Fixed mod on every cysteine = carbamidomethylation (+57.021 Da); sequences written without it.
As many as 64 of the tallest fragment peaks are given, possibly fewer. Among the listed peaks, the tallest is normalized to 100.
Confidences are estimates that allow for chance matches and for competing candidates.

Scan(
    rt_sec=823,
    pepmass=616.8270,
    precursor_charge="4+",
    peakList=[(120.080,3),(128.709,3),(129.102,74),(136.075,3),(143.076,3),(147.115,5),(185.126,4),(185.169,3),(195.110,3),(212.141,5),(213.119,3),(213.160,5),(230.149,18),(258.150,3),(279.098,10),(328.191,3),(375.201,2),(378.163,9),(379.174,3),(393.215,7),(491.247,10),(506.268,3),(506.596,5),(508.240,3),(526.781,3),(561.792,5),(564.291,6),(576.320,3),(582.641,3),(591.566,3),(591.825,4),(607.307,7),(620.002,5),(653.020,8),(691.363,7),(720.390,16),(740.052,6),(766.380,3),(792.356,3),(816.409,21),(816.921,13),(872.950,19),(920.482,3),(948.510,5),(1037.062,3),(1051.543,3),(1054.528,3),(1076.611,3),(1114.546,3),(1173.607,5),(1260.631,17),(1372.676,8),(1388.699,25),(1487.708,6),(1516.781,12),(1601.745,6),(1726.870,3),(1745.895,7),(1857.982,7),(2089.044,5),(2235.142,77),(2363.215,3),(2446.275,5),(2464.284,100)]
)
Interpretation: TKYDVLIDKQSPRPGQQSFEK, probability 99%
Modified residues: none; Calculated monoisotopic mass: 2463.2758 Da; Mass error: +1.3 ppm; Matched intensity: 80%; Stretches of unproven order: P12-G15, Q16-E20
Fragment matches: 120.080 (imm(F)); 129.102 (y1-H2O); 136.075 (imm(Y)); 147.115 (y1); 212.141 (b2-H2O); 213.160 (VL internal); 230.149 (b2); 279.098 (YD internal); 375.201 (b3-H2O); 378.163 (YDV internal); 393.215 (b3); 491.247 (YDVL internal); 506.268 (y13+++); 508.240 (b4); 591.566 (y20++++); 607.307 (b5); 620.002 (y16+++); 653.020 (y17+++); 691.363 (y18+++); 720.390 (b6); 766.380 (y6); 816.409 (y14++); 872.950 (y15++); 920.482 (y16-H2O++); 948.510 (b8); 1076.611 (b9); 1173.607 (y10); 1260.631 (y11); 1388.699 (y12); 1516.781 (y13); 1726.870 (y15-H2O); 1857.982 (y16); 2235.142 (y19); 2363.215 (y20); 2464.284 (parent)

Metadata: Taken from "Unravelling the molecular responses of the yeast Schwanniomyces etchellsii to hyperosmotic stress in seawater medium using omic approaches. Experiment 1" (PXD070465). The sample: organism: Schwanniomyces etchellsii; strain: CECT 11406; material: yeast cells. Protease used: trypsin. MS instrument: TripleTOF 6600+.